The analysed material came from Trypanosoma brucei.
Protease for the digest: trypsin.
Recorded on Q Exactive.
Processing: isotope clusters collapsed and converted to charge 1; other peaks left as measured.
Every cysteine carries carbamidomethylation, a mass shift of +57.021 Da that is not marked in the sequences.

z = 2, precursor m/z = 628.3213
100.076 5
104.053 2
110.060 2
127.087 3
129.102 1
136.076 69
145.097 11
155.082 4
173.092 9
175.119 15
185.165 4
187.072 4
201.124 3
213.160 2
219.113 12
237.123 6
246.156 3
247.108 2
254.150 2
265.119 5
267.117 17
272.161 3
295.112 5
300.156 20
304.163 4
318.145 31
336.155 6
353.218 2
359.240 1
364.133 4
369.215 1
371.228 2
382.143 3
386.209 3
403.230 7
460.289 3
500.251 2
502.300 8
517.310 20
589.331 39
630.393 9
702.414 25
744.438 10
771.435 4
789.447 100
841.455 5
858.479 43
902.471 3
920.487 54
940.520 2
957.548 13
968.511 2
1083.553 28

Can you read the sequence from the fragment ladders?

The precursor sits at m/z 628.3213 with charge 2+, so the neutral mass is 1254.628 Da.

The y series is read from the C-terminus and starts from water plus a proton (19.018):
y1 175.119: +156.101 = R
y2 304.163: +129.044 = E
y3 403.230: +99.067 = V
y4 502.300: +99.070 = V
y5 589.331: +87.031 = S
y6 702.414: +113.083 = L/I
y7 789.447: +87.033 = S
y8 920.487: +131.040 = M
y9 1083.553: +163.066 = Y
Intact peptide (MH+) less the final y ion: 172.08 = a gap that may be A + T (this step gives no order)

b series (read from the N-terminus; start 1.007, a proton):
b2 173.092: +172.085 = a gap that may be A + T (this step gives no order)
b3 336.155: +163.063 = Y

Partial sequence: [172.085]YMSLSVVER. L is written for L/I.

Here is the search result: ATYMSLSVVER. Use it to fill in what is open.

AT weighs 172.085, for the gap of 172.085.
The whole peptide comes to 1254.628 Da, against 1254.628 measured.

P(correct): 0.99
Identified fragments: 789.45 -> y7, 136.08 -> Imm-Y, 920.49 -> y8, 589.33 -> y5, 318.15 -> b3-H2O, 1083.55 -> y9, 702.41 -> y6, 267.12 -> internal YM-CO, 175.12 -> y1, 145.10 -> a2, 173.09 -> b2, 502.30 -> y4, 403.23 -> y3, 336.16 -> b3, 237.12 -> internal TY-CO, 295.11 -> internal YM, 265.12 -> internal TY, 771.44 -> y7-H2O, 304.16 -> y2, 155.08 -> b2-H2O, 364.13 -> internal YMS-H2O, 902.47 -> y8-H2O, 382.14 -> internal YMS, 201.12 -> internal SL, 247.11 -> internal TY-H2O, 104.05 -> Imm-M